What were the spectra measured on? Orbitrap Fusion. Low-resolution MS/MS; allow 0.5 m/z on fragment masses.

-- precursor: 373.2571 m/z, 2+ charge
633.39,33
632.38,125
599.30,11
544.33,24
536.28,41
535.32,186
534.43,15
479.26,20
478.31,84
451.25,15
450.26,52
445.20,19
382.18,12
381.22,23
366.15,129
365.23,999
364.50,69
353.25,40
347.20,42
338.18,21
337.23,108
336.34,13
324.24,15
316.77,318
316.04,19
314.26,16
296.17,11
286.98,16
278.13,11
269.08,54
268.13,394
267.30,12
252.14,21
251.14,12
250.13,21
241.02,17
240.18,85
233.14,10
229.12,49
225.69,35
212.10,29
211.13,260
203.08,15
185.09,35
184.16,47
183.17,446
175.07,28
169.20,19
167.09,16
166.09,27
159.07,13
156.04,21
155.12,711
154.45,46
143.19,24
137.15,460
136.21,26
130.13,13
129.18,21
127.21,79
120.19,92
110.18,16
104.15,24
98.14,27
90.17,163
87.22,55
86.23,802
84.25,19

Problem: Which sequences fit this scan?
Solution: LPGIPIK[Label:13C(6)15N(2)], almost certain

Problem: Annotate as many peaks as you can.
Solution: 137.15: y1-H2O; 155.12: y1; 183.17: a2; 211.13: b2; 240.18: a3; 268.13: y2 or b3; 316.77: y6 2+; 347.20: y3-H2O; 353.25: a4; 365.23: y3; 366.15: y3 isotope; 381.22: b4; 450.26: a5; 478.31: y4 or b5; 535.32: y5; 536.28: y5 isotope; 632.38: y6; 633.39: y6 isotope

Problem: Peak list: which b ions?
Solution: b2 and b4.

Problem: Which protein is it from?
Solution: Polyribonucleotide nucleotidyltransferase 1, mitochondrial (PNPT1, Q8TCS8), residues 563 to 569.

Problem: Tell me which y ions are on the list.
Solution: y1, y3, y5 and y6.

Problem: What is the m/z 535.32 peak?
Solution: The peak at m/z 535.32 is the ion y5, which here means the last 5 residues (GIPIK), charge 1+.